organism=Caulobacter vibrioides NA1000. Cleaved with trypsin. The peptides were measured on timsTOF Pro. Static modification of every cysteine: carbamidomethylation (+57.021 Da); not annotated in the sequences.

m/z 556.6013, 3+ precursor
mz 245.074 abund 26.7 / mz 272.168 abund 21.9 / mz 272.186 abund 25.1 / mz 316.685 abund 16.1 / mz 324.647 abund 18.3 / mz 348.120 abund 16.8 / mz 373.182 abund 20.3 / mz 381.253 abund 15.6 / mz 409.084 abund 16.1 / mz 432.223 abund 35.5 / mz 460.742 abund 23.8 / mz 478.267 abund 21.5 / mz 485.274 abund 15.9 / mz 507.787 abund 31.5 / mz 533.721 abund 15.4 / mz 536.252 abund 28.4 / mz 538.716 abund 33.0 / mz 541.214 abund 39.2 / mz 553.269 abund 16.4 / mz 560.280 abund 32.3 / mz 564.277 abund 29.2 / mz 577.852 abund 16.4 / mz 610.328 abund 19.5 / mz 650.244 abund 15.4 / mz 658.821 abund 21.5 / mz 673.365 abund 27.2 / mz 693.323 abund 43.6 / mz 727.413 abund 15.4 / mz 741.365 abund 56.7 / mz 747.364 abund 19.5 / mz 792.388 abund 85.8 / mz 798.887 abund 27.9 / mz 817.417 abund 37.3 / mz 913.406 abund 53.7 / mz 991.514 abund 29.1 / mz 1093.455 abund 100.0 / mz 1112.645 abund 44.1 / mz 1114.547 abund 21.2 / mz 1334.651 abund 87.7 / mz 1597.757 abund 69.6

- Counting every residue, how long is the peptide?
  Peptide length = 14 residues.

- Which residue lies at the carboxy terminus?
  R, arginine.

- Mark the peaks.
  272.168  y2
460.742  y7++
564.277  y4
610.328  y10++
658.821  y11-H2O++
693.323  y5
741.365  y12++
792.388  y6
798.887  y13++
991.514  y8
1334.651  y11

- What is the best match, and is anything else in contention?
  * ADFDEVAKVEYEPR, 99%

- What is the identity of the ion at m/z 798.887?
  That peak, m/z 798.887, is y13++: the last 13 residues (DFDEVAKVEYEPR), charge 2+.